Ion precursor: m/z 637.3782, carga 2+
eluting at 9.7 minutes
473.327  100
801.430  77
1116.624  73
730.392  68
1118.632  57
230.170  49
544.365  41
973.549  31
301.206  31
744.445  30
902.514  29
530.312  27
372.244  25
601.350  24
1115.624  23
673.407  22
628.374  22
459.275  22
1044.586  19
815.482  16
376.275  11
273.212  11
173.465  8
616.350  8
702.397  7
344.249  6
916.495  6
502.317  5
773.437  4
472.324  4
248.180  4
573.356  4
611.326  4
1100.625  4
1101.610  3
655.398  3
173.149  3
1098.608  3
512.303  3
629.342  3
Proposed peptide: (tmt)-AASAAEAPK(tmt)
Confidence: confident
Modifications: a TMT 6/10/11-plex tag on the N-terminus and a TMT 6/10/11-plex tag on K9
Elemental formula: C50[13C]8H98N12[15N]2O17
Cleavages seen: 8 of 8
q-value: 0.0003
From protein: Meiotic expression up-regulated protein 6 PH domain-containing protein (CTHT_0073550, G0SHV9)
Taxon: Chaetomium thermophilum
Neutral mass: 1272.742 Da
Residues whose order the peaks leave open: none
What each peak is: y2 473.327 | b7 801.430 | b6 730.392 | cleaved tag 230.170 | y3 544.365 | y8 973.549 | b1 301.206 | y5 744.445 | y7 902.514 | b4 530.312 | b2 372.244 | b5 601.350 | y4 673.407 | precursor-H2O^2+ 628.374 | b3 459.275 | y6 815.482 | y1 376.275 | a1 273.212 | a6 702.397 | a2 344.249 | a4 502.317 | a7 773.437 | a5 573.356 | y4-H2O 655.398 | b4-H2O 512.303

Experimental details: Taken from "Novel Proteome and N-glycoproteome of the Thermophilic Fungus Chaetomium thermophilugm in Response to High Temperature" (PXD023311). The sample under study is from Thermochaetoides thermophila. Recorded for this sample: strain: CGMCC 3.17990; material: mycelium; medium: CCM medium; time: 3 days growth; temperature: 30, 50 and 55 °C mixed in one TMT set; fraction: 13. Proteolytic enzyme: trypsin. Spectra were recorded on Q Exactive Plus using HCD fragmentation.